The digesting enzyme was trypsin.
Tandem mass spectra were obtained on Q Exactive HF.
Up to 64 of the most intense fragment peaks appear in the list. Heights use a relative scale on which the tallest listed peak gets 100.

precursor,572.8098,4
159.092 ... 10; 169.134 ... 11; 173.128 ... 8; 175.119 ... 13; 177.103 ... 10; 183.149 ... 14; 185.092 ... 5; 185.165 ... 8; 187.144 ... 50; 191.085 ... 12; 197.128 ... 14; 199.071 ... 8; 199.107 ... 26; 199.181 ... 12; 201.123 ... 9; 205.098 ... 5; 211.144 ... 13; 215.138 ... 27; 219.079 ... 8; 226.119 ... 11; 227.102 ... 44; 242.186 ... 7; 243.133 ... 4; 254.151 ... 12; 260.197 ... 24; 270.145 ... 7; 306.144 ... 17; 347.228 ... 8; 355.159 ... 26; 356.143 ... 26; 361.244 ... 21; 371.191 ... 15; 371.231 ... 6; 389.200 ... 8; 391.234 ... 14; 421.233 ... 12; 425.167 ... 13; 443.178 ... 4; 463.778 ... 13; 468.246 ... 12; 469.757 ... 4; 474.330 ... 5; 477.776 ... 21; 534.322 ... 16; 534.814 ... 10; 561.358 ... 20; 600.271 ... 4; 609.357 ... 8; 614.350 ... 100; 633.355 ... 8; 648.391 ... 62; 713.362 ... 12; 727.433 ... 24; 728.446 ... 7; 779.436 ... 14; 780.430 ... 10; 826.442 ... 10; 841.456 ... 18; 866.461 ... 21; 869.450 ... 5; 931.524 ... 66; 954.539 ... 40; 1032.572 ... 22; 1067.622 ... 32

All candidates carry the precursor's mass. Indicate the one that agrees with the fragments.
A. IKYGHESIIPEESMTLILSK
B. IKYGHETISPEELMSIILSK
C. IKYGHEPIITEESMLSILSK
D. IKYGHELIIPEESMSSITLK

Chosen: D (IKYGHELIIPEESMSSITLK). How many b and y ions match? 2 for A, 2 for B, 3 for C and 14 for D.

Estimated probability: 0.99
Fragment annotation: y2 at 260.197, y3 at 361.244, y4 at 474.330, y5 at 561.358, y6 at 648.391, y7 at 779.436, y8 at 866.461, b2 at 242.186, b7 at 841.456, b7++ at 421.233, b8 at 954.539, b8++ at 477.776, b9 at 1067.622, b9++ at 534.322, int(PEE) at 356.143, int(SSIT) at 389.200, int(PEES) at 443.178